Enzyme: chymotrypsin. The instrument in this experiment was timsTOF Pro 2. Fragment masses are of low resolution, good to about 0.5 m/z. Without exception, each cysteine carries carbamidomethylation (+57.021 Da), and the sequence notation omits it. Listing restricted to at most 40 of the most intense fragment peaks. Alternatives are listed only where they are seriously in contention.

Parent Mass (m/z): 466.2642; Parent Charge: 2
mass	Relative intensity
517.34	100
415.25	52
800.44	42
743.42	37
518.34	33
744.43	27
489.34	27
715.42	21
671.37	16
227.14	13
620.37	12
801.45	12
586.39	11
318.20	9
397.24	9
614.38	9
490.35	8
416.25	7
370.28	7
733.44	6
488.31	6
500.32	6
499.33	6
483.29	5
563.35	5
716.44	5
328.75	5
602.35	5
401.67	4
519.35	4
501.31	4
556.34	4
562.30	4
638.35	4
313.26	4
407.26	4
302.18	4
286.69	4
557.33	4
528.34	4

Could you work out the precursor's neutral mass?
The neutral mass is 930.514 Da, from (m/z − 1.00728) × 2.

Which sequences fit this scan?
{"KALGFPEGL": "secure, 99%"}

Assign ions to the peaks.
{"b_3": 313.26, "y_3": 318.20, "b_4": 370.28, "y_4-H2O": 397.24, "y_4": 415.25, "y_4 13C": 416.25, "a_5": 489.34, "b_5-H2O": 499.33, "b_5-NH3": 500.32, "b_5": 517.34, "b_5 13C": 518.34, "y_5": 562.30, "a_6": 586.39, "b_6": 614.38, "a_7": 715.42, "b_7": 743.42, "b_8": 800.44, "b_8 13C": 801.45}

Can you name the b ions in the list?
b3, b4, b5, b6, b7 and b8.

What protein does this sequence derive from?
UV excision repair protein RAD23 homolog B (RAD23B, P54727), residues 374 to 382.

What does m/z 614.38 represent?
At m/z 614.38 the ion is b_6, which denotes the first 6 residues (KALGFP), charge 1+.

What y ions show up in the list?
y3, y4 and y5.